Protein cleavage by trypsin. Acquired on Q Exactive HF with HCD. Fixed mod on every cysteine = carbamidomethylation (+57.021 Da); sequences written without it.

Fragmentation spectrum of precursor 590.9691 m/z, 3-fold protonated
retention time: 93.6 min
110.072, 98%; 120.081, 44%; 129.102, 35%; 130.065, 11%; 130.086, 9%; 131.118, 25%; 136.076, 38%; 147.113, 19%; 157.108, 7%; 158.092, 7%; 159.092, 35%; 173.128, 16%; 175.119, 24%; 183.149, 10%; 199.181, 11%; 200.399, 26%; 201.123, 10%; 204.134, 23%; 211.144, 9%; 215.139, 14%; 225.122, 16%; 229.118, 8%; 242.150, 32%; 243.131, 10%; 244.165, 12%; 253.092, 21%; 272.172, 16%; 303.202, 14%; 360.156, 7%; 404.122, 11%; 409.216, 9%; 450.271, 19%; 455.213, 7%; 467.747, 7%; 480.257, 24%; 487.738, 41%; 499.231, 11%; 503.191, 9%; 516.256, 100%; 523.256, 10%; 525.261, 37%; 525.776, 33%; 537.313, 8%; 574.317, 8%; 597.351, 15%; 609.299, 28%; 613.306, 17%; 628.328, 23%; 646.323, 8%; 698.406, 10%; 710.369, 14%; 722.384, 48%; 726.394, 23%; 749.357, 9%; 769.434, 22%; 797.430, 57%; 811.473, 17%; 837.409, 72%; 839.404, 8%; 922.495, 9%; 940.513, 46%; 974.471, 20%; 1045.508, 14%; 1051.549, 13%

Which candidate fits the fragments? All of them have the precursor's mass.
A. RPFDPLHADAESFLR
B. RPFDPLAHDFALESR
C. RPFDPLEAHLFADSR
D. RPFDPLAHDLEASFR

Answer: D, RPFDPLAHDLEASFR. b and y ion matches: 11 for A, 14 for B, 7 for C and 18 for D.

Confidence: 99%
Ions assigned:
mz,ion
516.256,b4
110.072,imm(H)
837.409,y7
797.430,b7
722.384,y6
120.081,imm(F)
487.738,y8++
525.261,b9++
609.299,y5
480.257,y4
175.119,y1
726.394,b6
628.328,y11++
769.434,a7
253.092,int HD
974.471,y8
613.306,b5
1045.508,y9
499.231,b4-NH3
201.123,int DL-CO
523.256,y9++
183.149,int PL-CO
409.216,y3
211.144,int PL
229.118,int DL
646.323,b11++
158.092,y1-NH3
467.747,b8++
157.108,y1-H2O
360.156,int PFD